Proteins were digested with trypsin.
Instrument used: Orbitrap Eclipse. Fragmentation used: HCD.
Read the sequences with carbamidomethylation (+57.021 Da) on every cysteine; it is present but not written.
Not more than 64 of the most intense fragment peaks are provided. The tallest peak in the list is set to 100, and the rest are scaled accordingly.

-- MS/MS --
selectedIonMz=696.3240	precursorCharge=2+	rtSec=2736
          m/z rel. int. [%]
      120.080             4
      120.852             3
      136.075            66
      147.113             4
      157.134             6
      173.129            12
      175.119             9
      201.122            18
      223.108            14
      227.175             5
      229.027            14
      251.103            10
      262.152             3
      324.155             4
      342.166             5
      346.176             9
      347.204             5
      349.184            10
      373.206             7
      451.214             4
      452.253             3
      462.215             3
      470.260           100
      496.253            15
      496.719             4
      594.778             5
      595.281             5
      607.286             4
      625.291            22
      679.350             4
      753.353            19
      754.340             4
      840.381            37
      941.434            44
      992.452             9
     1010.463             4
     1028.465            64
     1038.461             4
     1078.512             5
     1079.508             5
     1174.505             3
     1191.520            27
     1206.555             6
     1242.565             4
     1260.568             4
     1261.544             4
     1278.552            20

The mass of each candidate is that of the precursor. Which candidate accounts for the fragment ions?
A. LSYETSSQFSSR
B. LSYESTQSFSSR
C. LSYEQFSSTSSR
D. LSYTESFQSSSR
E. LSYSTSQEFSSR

The answer is E. Totals of matched b and y ions: 8 for A, 8 for B, 7 for C, 7 for D and 13 for E.

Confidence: 99%
Peak labels:
mz,ion
175.119,y1
262.152,y2
349.184,y3
496.253,y4
625.291,y5
753.353,y6
840.381,y7
941.434,y8
1028.465,y9
1191.520,y10
1278.552,y11
201.122,b2
451.214,b4
607.286,y5-H2O
462.215,y8-H2O++
1010.463,y9-H2O
1174.505,y10-NH3
1260.568,y11-H2O
1261.544,y11-NH3
346.176,b3-H2O
173.129,a2
223.108,internal-SY-CO
251.103,internal-SY
120.080,immonium F
136.075,immonium Y